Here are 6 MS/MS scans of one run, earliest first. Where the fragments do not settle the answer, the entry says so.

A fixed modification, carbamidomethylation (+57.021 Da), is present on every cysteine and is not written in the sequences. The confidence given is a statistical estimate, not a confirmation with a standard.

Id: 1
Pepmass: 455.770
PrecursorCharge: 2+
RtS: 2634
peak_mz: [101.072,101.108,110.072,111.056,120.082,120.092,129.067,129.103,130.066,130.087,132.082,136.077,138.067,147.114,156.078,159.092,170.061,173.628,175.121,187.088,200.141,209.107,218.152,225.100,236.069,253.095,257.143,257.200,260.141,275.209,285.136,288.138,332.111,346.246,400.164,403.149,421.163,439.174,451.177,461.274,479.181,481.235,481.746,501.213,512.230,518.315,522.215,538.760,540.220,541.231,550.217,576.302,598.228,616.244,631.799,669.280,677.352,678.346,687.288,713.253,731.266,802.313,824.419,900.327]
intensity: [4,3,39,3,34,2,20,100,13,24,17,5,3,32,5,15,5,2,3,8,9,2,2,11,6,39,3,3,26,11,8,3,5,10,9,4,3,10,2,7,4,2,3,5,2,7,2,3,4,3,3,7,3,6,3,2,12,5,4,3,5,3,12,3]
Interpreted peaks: -
First choice: no peptide assigned
Part of the spectrum fits: TWDHFTDDAKK [z=3] - y1 147.114, y2 275.209, y3 346.246, y4 461.274, b4 540.220, y5 576.302, b5 687.288, y7 824.419

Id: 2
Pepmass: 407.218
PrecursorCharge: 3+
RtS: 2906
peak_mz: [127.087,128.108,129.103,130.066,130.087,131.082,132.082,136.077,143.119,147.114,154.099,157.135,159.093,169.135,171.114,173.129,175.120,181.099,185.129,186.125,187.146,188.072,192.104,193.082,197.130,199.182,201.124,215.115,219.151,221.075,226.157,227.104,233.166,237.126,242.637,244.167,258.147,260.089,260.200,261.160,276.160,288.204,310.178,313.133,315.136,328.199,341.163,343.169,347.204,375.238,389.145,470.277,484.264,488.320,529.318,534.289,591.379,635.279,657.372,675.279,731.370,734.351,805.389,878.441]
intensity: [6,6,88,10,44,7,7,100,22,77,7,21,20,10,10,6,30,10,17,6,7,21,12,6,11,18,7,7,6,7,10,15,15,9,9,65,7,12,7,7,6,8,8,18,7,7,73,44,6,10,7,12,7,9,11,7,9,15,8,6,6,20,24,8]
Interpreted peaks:
147.114: y1
276.160: y2
470.277: b4
129.103: y1-H2O
130.087: y1-NH3
258.147: y2-H2O
130.066: y2-NH3^2
First choice: DRVVM[+15.9949]VIDEK [very weak, 25%]

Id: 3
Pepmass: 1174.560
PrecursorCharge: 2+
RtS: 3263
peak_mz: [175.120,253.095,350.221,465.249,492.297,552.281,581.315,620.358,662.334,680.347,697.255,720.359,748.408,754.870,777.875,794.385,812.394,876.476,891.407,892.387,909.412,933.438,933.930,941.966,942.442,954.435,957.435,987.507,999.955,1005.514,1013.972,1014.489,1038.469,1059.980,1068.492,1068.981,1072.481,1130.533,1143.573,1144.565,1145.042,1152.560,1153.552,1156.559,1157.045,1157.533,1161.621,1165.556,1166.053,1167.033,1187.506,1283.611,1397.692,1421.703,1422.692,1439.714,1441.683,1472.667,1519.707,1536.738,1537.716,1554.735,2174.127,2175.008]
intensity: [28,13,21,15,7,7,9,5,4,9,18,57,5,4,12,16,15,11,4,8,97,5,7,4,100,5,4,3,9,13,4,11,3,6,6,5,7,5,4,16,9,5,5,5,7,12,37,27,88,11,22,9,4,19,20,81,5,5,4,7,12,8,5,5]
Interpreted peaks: -
First choice: none found

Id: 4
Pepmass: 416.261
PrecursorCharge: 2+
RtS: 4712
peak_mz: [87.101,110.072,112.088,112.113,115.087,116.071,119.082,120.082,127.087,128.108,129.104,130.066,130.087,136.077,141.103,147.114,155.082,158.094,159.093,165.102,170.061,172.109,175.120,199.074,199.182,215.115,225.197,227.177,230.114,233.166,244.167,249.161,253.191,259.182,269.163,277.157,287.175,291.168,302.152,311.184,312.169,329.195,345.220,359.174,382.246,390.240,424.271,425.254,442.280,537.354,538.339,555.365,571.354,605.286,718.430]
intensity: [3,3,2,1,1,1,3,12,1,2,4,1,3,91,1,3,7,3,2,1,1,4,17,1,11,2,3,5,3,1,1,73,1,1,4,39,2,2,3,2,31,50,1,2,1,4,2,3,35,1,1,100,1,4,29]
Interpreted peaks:
175.120: y1
329.195: y3
442.280: y4
555.365: y5
718.430: y6
277.157: b2
390.240: b3
158.094: y1-NH3
215.115: y2-NH3
311.184: y3-H2O
312.169: y3-NH3
424.271: y4-H2O
425.254: y4-NH3
538.339: y5-NH3
249.161: a2
127.087: int PG-CO
155.082: int PG
199.182: int LL-CO
227.177: int LL
112.088: Imm-R-NH3
136.077: Imm-Y
First choice: LYLLPGR [strong, 85%]

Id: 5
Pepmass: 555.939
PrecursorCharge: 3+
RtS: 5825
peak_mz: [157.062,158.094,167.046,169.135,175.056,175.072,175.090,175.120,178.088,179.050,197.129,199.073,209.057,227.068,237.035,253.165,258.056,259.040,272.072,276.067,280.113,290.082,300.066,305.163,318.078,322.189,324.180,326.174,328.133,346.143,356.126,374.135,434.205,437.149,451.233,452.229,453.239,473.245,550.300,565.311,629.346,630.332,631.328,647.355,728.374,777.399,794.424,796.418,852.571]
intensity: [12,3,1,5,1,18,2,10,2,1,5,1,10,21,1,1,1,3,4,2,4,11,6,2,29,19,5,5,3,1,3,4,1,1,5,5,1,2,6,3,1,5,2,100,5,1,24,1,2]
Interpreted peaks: -
First choice: no peptide assigned

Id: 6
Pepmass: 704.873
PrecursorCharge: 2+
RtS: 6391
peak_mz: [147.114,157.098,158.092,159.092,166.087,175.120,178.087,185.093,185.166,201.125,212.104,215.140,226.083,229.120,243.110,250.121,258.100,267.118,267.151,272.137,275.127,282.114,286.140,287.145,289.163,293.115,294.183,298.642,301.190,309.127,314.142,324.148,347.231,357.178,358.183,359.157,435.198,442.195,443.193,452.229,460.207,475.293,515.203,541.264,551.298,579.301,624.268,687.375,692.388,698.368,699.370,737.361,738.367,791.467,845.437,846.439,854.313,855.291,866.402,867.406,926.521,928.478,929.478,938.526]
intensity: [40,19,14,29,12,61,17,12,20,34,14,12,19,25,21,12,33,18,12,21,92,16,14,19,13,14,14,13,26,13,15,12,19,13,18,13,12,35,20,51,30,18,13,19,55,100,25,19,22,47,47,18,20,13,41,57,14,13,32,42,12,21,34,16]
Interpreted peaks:
147.114: y1
294.183: y2
579.301: y5
692.388: y6
938.526: y8
229.120: b2
201.125: a2
First choice: VENQFVIPGMFK [moderate, 80%]

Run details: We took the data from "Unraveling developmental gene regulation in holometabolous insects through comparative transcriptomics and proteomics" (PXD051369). The sample originates from Bombyx mori. Conditions of this sample: material: whole animal; time: egg, freshly laid (white); stage: egg. The protease used was trypsin. Recorded with HCD fragmentation (instrument: Orbitrap Exploris 480).